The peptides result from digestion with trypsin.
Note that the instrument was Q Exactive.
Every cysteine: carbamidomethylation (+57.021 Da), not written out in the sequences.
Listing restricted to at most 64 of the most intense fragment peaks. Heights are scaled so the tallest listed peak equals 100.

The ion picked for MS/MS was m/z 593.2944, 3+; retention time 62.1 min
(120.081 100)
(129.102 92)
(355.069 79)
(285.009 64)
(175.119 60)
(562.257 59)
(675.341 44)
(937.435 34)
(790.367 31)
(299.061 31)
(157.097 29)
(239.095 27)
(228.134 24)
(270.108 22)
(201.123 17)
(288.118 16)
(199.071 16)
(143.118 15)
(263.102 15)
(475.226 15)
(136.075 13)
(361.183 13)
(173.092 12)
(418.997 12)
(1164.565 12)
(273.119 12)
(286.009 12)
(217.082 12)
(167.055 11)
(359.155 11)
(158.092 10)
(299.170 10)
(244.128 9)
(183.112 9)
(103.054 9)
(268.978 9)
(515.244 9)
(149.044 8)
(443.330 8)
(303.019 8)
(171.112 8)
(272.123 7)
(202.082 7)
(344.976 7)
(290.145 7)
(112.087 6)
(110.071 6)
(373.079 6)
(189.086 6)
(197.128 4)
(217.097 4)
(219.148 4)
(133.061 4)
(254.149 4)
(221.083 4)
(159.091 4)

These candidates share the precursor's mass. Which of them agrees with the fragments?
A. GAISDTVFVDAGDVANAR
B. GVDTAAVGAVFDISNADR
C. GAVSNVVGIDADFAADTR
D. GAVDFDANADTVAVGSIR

Which one? B, GVDTAAVGAVFDISNADR.

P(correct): 0.99
Interpreted peaks: 175.119 = y(1), 290.145 = y(2), 361.183 = y(3), 475.226 = y(4), 562.257 = y(5), 675.341 = y(6), 790.367 = y(7), 937.435 = y(8), 1164.565 = y(11), 157.097 = b(2), 272.123 = b(3), 515.244 = b(6), 158.092 = y(1)-NH3, 273.119 = y(2)-NH3, 129.102 = a(2), 244.128 = a(3), 143.118 = internal-AV-CO, 171.112 = internal-AV, 173.092 = internal-TA, 183.112 = internal-IS-H2O, 189.086 = internal-DT-CO, 199.071 = internal-DT-H2O, 201.123 = internal-IS, 202.082 = internal-SN, 217.082 = internal-DT, 228.134 = internal-AVG, 263.102 = internal-FD, 270.108 = internal-DTA-H2O, 288.118 = internal-DTA, 299.170 = internal-AAVG, 359.155 = internal-DTAA, 112.087 = imm R-NH3, 120.081 = imm F